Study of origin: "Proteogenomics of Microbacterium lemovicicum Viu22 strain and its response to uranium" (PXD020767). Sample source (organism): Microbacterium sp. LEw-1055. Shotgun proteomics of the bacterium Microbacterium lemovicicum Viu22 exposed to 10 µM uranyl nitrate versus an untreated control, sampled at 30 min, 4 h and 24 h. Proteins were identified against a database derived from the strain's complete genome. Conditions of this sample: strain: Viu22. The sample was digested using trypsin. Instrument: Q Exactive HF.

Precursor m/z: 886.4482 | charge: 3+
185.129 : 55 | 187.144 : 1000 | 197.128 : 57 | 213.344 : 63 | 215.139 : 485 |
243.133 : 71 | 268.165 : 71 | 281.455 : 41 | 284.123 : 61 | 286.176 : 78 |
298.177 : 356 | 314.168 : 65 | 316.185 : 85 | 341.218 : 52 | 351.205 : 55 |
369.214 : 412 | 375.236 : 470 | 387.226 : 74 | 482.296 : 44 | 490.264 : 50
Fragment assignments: 375.236 is y3; 490.264 is y4; 215.139 is b2; 316.185 is b3; 387.226 is b4; 197.128 is b2-H2O; 298.177 is b3-H2O; 369.214 is b4-H2O; 482.296 is b5-H2O; 187.144 is a2; 185.129 is int AL; 243.133 is int LE; 268.165 is int LTA-H2O; 284.123 is int ADP; 286.176 is int LTA
Call: TLTALEAADPVDEIDRVTQEDLSR
Probability: 60%
Next best: another sequence or form 40%
Neutral mass: 2656.323 Da